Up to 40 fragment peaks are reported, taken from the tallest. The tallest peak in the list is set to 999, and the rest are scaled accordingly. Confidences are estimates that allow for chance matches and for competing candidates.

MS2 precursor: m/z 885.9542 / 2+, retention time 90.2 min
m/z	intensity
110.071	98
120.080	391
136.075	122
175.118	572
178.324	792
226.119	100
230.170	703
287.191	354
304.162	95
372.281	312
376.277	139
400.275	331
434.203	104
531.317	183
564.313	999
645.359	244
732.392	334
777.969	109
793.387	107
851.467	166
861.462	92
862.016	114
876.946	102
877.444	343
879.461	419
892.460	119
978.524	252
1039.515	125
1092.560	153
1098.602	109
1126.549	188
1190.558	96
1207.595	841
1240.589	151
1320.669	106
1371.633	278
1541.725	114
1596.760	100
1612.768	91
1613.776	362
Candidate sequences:
1. (tmt)-GIMNSFVNDIFER | very high, 99%
Calculated mass: 1769.8973 Da
Intensity explained: 77%
Backbone bonds with an ion: 12 of 12
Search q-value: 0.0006
Neutral mass: 1769.894 Da
Peptide ends: one end was not made by the enzyme
Residues whose order the peaks leave open: none
Annotation:
- 120.080: F immonium
- 175.118: y1+
- 230.170: tag ion
- 287.191: b1+
- 304.162: y2+
- 372.281: a2+
- 400.275: b2+
- 434.203: y3-NH3+
- 531.317: b3+
- 564.313: y4+
- 645.359: b4+
- 732.392: b5+
- 793.387: y6+
- 851.467: a6+
- 876.946: precursor-H2O++
- 877.444: precursor-NH3++
- 879.461: b6+
- 892.460: y7+
- 978.524: b7+
- 1039.515: y8+
- 1092.560: b8+
- 1126.549: y9+
- 1190.558: b9-NH3+
- 1207.595: b9+
- 1240.589: y10+
- 1320.669: b10+
- 1371.633: y11+

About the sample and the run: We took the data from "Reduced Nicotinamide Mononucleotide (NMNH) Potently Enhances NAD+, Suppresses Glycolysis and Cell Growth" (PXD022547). Sampled organism(s): Homo sapiens. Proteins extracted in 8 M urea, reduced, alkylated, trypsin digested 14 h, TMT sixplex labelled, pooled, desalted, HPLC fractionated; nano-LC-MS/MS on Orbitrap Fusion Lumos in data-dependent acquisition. The sample: material: cultured cells. Peptides were generated by digestion with trypsin. Mass spectrometer Orbitrap Fusion Lumos, fragmentation HCD.